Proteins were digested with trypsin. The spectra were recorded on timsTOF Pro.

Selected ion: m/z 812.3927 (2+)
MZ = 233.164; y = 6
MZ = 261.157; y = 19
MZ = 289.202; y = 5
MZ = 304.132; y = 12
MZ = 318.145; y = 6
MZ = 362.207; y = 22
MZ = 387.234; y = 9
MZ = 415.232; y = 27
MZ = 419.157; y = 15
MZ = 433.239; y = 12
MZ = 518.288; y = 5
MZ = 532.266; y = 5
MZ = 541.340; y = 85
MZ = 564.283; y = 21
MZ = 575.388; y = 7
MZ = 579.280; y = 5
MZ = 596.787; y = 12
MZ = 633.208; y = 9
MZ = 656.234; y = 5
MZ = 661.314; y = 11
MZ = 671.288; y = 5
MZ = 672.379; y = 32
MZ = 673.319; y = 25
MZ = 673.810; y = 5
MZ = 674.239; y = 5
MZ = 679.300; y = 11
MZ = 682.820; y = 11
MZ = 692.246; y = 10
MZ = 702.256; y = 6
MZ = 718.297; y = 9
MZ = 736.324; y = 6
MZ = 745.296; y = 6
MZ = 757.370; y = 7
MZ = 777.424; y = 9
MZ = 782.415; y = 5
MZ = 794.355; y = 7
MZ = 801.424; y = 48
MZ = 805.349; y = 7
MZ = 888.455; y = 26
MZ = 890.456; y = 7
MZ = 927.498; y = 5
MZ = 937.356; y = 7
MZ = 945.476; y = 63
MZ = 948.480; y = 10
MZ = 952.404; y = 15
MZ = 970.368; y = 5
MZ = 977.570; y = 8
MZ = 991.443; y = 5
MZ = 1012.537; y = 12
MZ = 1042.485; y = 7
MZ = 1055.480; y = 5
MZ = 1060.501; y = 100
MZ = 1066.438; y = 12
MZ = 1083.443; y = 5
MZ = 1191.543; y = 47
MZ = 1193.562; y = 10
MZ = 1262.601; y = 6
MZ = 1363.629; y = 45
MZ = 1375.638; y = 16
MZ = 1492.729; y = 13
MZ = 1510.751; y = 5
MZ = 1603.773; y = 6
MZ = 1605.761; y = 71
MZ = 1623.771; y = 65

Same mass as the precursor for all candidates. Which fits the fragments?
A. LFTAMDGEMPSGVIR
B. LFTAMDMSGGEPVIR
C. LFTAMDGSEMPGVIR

The answer is C, LFTAMDGSEMPGVIR.

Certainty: high
Labelled peaks: a2 (233.164), b2 (261.157), internal-TAM (304.132), b3 (362.207), b4-H2O (415.232), internal-TAMD (419.157), b4 (433.239), y5 (541.340), b5 (564.283), y6 (672.379), y13-H2O++ (673.319), y13-NH3++ (673.810), b6 (679.300), b7 (736.324), y7 (801.424), b8-H2O (805.349), y8 (888.455), y9 (945.476), b9 (952.404), y10-H2O (1042.485), y10 (1060.501), b10 (1083.443), y11 (1191.543), y12 (1262.601), y13 (1363.629), precursor (1623.771)